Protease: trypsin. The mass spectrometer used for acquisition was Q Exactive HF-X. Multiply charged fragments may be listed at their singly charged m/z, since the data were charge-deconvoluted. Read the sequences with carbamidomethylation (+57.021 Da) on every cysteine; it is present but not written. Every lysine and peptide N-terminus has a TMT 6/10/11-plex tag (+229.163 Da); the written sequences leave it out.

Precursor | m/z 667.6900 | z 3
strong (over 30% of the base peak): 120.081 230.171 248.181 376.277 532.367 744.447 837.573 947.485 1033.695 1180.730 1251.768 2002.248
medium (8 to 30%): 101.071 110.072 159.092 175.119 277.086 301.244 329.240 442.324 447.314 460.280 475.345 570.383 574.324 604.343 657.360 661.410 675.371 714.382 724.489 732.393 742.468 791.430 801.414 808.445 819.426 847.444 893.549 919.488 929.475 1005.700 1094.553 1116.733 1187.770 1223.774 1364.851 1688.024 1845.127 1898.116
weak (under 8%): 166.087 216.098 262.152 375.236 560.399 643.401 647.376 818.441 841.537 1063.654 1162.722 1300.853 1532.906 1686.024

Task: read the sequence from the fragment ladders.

The precursor appears at m/z 667.6900 with charge 3+; its neutral mass is 2000.048 Da.

y-ion series, C-terminus onward, starting at 19.018 (water plus a proton):
y1 376.277: +357.259 = K(+229.16)
y2 475.345: +99.068 = V
y3 532.367: +57.022 = G
y4 661.410: +129.043 = E
y5 808.445: +147.035 = M(+15.99)
Delta (MH+ - last y): 1192.61 = residues not identified by this step

Reading from the N-terminal end, the b series starts at a proton (1.007):
b1 329.240: +328.233 = V with the terminal +229.16
b2 460.280: +131.040 = M
b3 574.324: +114.044 = N
b4 675.371: +101.047 = T
b5 732.393: +57.022 = G
b6 819.426: +87.033 = S
b7 947.485: +128.059 = Q
b8 1094.553: +147.068 = F

Joining the ladders at b 1094.553 and y 808.445: 99.06 = V

It matches VMNTGSQFVM(ox)EGVK, which is 2000.048 Da by calculation.

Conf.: very strong
Fragment matches: Q immonium (101.071), F immonium (120.081), intact tag (230.171), a1 (301.244), b1 (329.240), y1 (376.277), b2 (460.280), y2 (475.345), y3 (532.367), b3 (574.324), y4-18 (643.401), a4 (647.376), b4-18 (657.360), y4 (661.410), b4 (675.371), y11^2 (714.382), b5 (732.393), y5-64 (744.447), a6 (791.430), b6-18 (801.414), y5 (808.445), b6 (819.426), a7 (919.488), b7-18 (929.475), b7 (947.485), b8 (1094.553)